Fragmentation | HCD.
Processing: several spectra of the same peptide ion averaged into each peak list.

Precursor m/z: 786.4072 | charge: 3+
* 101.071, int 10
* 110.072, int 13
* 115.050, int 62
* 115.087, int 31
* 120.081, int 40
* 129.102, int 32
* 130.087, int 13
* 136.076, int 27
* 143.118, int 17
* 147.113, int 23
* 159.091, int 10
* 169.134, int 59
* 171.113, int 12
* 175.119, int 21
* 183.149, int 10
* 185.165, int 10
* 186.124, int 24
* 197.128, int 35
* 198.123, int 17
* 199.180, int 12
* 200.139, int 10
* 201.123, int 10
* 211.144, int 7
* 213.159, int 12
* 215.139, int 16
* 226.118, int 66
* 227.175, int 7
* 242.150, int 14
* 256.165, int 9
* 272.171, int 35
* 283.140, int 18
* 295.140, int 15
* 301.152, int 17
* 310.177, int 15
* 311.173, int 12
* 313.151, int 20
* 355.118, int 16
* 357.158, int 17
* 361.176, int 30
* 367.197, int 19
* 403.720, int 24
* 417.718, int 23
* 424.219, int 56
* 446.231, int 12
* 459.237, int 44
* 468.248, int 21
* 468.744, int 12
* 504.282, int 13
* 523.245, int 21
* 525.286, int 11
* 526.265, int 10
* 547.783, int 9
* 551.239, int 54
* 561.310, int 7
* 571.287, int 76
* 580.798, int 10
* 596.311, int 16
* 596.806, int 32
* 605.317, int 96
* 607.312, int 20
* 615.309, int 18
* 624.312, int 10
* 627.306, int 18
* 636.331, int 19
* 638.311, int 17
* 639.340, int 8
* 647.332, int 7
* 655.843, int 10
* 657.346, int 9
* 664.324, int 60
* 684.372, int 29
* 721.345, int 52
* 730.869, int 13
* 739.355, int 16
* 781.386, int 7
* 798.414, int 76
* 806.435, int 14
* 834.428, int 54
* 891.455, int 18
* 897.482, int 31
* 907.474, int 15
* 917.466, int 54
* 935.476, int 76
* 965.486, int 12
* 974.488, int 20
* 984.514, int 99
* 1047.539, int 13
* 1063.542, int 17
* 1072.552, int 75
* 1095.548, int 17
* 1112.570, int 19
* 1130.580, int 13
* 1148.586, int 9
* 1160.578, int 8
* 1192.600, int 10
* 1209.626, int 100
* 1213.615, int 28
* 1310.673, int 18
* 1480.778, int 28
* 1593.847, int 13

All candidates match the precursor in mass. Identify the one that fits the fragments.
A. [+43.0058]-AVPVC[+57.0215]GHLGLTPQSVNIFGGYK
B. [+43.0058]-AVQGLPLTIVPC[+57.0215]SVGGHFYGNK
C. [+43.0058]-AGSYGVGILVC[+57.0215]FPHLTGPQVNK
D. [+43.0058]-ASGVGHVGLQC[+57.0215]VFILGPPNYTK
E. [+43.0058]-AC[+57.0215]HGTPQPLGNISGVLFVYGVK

A fits best.

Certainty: 99%
Identified fragments:
* 147.113 = y1
* 310.177 = y2
* 367.197 = y3
* 424.219 = y4
* 571.287 = y5
* 684.372 = y6
* 798.414 = y7
* 897.482 = y8
* 984.514 = y9
* 1112.570 = y10
* 1209.626 = y11
* 605.317 = y11(2+)
* 1310.673 = y12
* 655.843 = y12(2+)
* 1480.778 = y14
* 974.488 = y18(2+)
* 1072.552 = y20(2+)
* 115.050 = b1
* 311.173 = b3
* 1047.539 = b10
* 1148.586 = b11
* 730.869 = b14(2+)
* 129.102 = y1-H2O
* 130.087 = y1-NH3
* 781.386 = y7-NH3
* 1095.548 = y10-NH3
* 547.783 = y10-H2O(2+)
* 1192.600 = y11-NH3
* 596.311 = y11-H2O(2+)
* 596.806 = y11-NH3(2+)
* 647.332 = y12-NH3(2+)
* 965.486 = y18-H2O(2+)
* 1063.542 = y20-H2O(2+)
* 1130.580 = b11-H2O
* 186.124 = a2
* 143.118 = int. LG-CO
* 169.134 = int. VP-CO
* 171.113 = int. LG
* 197.128 = int. VP
* 198.123 = int. PQ-CO
* 215.139 = int. LT
* 226.118 = int. PQ
* 283.140 = int. SVN-H2O
* 295.140 = int. PQS-H2O
* 301.152 = int. SVN
* 313.151 = int. PQS
* 355.118 = int. C[+57.0215]GH
* 357.158 = int. PVC[+57.0215]
* 526.265 = int. PQSVN
* 551.239 = int. PVC[+57.0215]GH
* 639.340 = int. PQSVNI
* 664.324 = int. PVC[+57.0215]GHL
* 101.071 = immonium Q
* 110.072 = immonium H
* 120.081 = immonium F
* 136.076 = immonium Y